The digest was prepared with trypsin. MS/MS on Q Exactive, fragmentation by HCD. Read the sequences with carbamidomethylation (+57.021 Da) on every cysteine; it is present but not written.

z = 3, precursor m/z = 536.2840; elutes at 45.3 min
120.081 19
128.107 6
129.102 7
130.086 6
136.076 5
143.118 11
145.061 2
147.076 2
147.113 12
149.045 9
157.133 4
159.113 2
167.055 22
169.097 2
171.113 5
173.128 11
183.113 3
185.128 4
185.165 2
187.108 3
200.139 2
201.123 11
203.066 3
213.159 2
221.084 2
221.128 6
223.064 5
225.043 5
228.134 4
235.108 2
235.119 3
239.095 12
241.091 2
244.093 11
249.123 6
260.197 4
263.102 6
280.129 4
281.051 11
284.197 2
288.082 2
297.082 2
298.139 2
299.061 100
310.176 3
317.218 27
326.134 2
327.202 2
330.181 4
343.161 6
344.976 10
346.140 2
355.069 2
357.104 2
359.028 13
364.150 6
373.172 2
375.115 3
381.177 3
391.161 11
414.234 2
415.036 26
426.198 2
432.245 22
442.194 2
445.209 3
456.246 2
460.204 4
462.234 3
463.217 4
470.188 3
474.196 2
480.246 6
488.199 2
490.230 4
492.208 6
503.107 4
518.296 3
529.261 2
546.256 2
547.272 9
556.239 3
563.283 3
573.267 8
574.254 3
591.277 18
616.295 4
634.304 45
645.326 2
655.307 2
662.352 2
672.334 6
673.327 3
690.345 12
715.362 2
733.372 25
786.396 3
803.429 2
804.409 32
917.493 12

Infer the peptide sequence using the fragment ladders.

The precursor at m/z 536.2840, charge 3+, has a neutral mass of 1605.830 Da.

y fragments, read from the C-terminus, starting with one water and one proton (19.018):
y1 147.113: +128.095 = K
y2 260.197: +113.084 = L/I
y3 317.218: +57.021 = G
y4 432.245: +115.027 = tentatively D
y5 547.272: +115.027 = D
y6 634.304: +87.032 = S
y7 733.372: +99.068 = V
y8 804.409: +71.037 = A
y9 917.493: +113.084 = L/I
How far from the last y ion to MH+? 689.34 = residues left unassigned

Beginning at a proton (1.007), read the b ions from the N-terminus:
b2 201.123: +200.116 = a gap, perhaps L/I + S, or T + V
b4 463.217: +262.094 = a gap, perhaps D + F, or M + M
b5 591.277: +128.060 = Q
b6 690.345: +99.068 = V
b7 803.429: +113.084 = L/I

Together the steps give [200.116 Da][262.094 Da]QVLAVSD[115.027 Da]GLK, with each open stretch written as its mass. L = Leu or Ile.

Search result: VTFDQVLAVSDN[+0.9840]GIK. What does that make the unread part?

- VT: calculated 200.116, observed 200.116
- FD: calculated 262.095, observed 262.094
- N[+0.9840]: calculated 115.027, observed 115.027
The peptide's calculated mass is 1605.825 Da.

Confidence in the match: firm
Peak assignments:
ion	m/z
y6	634.304
y8	804.409
y3	317.218
y7	733.372
y4	432.245
imm(F)	120.081
b5	591.277
b6	690.345
y1	147.113
y9	917.493
b2	201.123
internal-AV-CO	143.118
a2	173.128
internal-FDQ	391.161
internal-DQ	244.093
y5	547.272
b5-H2O	573.267
y1-H2O	129.102
internal-TF-CO	221.128
internal-FD	263.102
internal-DQV	343.161
internal-TFD	364.150
y1-NH3	130.086
internal-TF	249.123
b6-H2O	672.334
internal-TFDQ	492.208
internal-AV	171.113
internal-LA	185.128
b4	463.217
internal-LA-CO	157.133
internal-FDQV	490.230
y6-H2O	616.295
y2	260.197
internal-QV	228.134
b3-H2O	330.181
internal-SDN[+0.9840]G	375.115
internal-VS	187.108
b4-H2O	445.209
b2-H2O	183.113
b5-NH3	574.254
b7-NH3	786.396
a5	563.283
internal-SD	203.066
internal-FD-CO	235.108
y7-H2O	715.362
y3^2	159.113
internal-DN[+0.9840]G	288.082
y4-H2O	414.234
b7	803.429
a6	662.352
internal-VLA	284.197
internal-VS-H2O	169.097
internal-TFD-H2O	346.140
internal-AVSD	373.172
internal-VL-CO	185.165
internal-QV-CO	200.139
internal-DQVL	456.246
y5-H2O	529.261
internal-VL	213.159